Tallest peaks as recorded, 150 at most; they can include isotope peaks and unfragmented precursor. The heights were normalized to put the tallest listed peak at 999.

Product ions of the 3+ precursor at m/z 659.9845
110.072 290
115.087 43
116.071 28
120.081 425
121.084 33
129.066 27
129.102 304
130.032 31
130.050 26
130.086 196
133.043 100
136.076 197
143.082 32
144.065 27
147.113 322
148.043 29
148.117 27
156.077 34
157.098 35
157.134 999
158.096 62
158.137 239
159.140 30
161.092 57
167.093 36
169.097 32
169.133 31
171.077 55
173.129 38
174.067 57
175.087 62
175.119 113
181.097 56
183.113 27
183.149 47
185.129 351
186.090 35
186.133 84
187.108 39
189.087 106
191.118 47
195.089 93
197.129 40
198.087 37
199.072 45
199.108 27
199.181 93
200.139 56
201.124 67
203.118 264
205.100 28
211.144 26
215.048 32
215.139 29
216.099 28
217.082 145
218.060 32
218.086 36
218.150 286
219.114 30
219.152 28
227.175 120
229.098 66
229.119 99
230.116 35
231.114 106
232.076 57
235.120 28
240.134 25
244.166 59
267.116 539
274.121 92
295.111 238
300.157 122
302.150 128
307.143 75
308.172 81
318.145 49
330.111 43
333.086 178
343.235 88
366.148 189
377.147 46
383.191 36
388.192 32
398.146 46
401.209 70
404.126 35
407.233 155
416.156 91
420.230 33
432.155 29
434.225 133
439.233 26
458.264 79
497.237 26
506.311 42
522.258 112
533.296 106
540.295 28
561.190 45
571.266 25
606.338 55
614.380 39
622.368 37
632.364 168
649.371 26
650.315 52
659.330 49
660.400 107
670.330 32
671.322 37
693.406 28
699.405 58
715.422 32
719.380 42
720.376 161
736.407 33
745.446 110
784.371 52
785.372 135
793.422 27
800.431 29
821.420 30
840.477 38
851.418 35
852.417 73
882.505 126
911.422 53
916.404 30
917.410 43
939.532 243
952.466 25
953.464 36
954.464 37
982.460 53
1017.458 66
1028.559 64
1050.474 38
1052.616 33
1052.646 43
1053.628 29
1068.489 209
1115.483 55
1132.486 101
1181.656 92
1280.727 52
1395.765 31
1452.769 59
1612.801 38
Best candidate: M(ox)FAC(cam)GDVEIGHIVVSEAK
Confidence in the match: near certain
Alternatives: nothing close
Formula: C85H136N22O28S2
Explained intensity: 39%
Bond coverage: 14 of 17
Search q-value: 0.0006
Observed mass: 1976.932 Da
Stretches of unproven order: M1-F2, G5-D6, S15-E16
Ion assignments:
- H immonium, 110.072
- F immonium, 120.081
- F immonium M+1, 121.084
- y1-H2O+, 129.102
- y1-NH3+, 130.086
- C(cam) immonium, 133.043
- y1+, 147.113
- y1+ M+1, 148.117
- y2-H2O+, 200.139
- y2-NH3+, 201.124
- y2+, 218.150
- y2+ M+1, 219.152
- b2-CH4SO+, 231.114
- a2+, 267.116
- b2+, 295.111
- int. EIG, 300.157
- b3-CH4SO+, 302.150
- y6-NH3++, 308.172
- int. C(cam)GD, 333.086
- b3+, 366.148
- int. AC(cam)GD, 404.126
- int. C(cam)GDV, 432.155
- y4+, 434.225
- y5+, 533.296
- y6+, 632.364
- y7+, 745.446
- y8+, 882.505
- y9+, 939.532
- y10+, 1052.616
- y10+ M+1, 1053.628
- y11+, 1181.656
- y12+, 1280.727
- y14+, 1452.769
- y15+, 1612.801

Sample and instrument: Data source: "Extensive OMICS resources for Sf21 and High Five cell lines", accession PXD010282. The study's record names Spodoptera frugiperda and Trichoplusia ni. Digest: trypsin. The peak lists were processed by MaxQuant, which moves fragments of known charge to their 1+ m/z.